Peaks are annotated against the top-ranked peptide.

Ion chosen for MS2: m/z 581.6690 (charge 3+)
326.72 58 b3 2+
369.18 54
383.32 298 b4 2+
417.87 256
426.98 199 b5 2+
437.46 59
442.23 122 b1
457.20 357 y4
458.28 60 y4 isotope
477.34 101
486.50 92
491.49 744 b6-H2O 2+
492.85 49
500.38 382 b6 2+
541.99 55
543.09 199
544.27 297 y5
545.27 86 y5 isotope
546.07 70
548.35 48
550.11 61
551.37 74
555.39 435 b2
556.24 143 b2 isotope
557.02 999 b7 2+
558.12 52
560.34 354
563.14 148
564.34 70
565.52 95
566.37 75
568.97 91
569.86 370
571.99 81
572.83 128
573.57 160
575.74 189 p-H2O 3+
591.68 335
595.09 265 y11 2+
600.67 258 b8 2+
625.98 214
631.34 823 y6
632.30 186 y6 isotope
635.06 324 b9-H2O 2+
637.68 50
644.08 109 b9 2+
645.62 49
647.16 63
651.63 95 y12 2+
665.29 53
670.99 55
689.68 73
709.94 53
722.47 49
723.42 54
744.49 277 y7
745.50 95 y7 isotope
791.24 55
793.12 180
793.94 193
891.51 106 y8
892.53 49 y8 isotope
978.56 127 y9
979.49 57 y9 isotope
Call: [TMTpro]-HLPLSFLSSPGQR
How sure: confident
Could also be: none in contention
Modified residues: a TMTpro tag on the N-terminus
Molecular formula: C73[13C]7H128N20[15N]2O21
Theoretical neutral mass: 1741.9800 Da
Precursor mass error: +3.0 ppm
Bonds covered: 9 of 12
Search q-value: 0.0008
Protein: Sterol regulatory element-binding protein 2 (SREBF2, Q12772)
Position in protein: 1090-1102
Organism: Homo sapiens
Measured neutral mass: 1741.985 Da
Stretches of unproven order: P10-R13

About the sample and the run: Sample organism: Homo sapiens. Conditions of this sample: strain: HEK293A; material: cells; extract: streptavidin pulldown of biotinylated proteins; multiplexed conditions: Galphaq(Q209L)-TurboID, Galphaq(wild type)-TurboID, TurboID-CaaX control. Peptides were produced with trypsin as the protease. The fragmentation method was CID, and the measurements were made on Orbitrap Fusion. Fragment m/z values are accurate only to about 0.5.